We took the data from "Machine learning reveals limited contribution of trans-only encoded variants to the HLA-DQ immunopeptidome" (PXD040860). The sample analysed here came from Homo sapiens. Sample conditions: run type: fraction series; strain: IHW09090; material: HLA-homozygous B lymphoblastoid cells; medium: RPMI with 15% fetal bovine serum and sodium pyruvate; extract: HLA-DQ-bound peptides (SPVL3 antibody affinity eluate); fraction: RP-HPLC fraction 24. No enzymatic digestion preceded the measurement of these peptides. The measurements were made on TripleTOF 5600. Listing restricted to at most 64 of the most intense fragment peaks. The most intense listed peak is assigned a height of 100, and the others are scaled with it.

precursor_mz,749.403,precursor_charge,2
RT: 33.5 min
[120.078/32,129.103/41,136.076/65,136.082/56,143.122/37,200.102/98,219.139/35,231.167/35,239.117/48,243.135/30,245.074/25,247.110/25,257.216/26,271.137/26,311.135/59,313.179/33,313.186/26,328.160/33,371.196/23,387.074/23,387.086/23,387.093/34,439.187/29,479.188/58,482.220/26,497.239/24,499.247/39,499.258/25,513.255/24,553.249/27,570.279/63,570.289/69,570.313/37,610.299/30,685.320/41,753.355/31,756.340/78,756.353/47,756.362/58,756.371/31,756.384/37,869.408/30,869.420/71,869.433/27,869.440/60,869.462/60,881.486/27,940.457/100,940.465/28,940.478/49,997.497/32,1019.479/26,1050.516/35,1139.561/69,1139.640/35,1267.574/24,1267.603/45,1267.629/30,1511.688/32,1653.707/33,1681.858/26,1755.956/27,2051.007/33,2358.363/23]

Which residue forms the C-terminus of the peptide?
That is valine (V).

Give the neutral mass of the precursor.
1496.791 Da, found by subtracting 1.00728 from the m/z and multiplying the difference by 2.

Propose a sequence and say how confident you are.
  LEQQADALAQAAGLV: 0.99

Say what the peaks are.
AAG internal: 200.102
y2+: 231.167
b2+: 243.135
LAQ internal: 313.186
QQA internal: 328.160
b3+: 371.196
b4-NH3+: 482.220
b4+: 499.247
b5+: 570.289
b6+: 685.320
b7+: 756.353
b8+: 869.433
b9+: 940.478
b10-H2O+: 1050.516
b11+: 1139.561
b13+: 1267.629

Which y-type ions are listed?
y2.

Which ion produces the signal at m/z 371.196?
The m/z 371.196 peak is b3+, meaning the first 3 residues (LEQ), charge 1+.

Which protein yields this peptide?
Proprotein convertase subtilisin/kexin type 7 (PCSK7, Q16549), residues 70 to 84.

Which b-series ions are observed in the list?
b2, b3, b4, b5, b6, b7, b8, b9, b11 and b13.